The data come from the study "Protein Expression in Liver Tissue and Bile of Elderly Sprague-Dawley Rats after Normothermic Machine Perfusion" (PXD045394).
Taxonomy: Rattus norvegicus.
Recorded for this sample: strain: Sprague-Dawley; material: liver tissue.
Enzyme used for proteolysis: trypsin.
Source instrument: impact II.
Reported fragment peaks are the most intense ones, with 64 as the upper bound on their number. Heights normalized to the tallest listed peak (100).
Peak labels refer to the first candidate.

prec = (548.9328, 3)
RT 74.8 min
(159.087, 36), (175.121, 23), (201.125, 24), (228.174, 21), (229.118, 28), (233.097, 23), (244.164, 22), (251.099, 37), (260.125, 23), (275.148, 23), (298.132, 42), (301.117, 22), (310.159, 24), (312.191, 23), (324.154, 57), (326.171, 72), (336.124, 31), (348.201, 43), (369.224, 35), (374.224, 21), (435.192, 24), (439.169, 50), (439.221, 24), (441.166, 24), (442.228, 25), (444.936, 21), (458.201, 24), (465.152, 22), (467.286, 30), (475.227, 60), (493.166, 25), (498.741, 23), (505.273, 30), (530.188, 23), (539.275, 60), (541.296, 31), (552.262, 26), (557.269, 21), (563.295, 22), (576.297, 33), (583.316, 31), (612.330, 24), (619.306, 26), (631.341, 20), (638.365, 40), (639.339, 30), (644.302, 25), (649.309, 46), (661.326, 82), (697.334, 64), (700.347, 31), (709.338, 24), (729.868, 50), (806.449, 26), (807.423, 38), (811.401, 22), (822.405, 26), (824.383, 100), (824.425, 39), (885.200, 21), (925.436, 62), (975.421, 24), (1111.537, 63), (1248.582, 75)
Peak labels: 175.121 [y1+] | 697.334 [y5+] | 925.436 [y7+] | 1111.537 [y8+] | 1248.582 [y9+] | 729.868 [y11++]
Peptide candidates: {"GEPIHWDLDMYIR": "firm, 99%"}
Mods: none
Formula: C75H109N19O21S
Calculated monoisotopic mass: 1643.7766 Da
Error: -0.0 ppm
Intensity explained: 15%
Neutral mass: 1643.777 Da
Cleavage: one end was not made by the enzyme
Residues the ladder does not order: G1-E2, P3-I4, D7-L8, D9-I12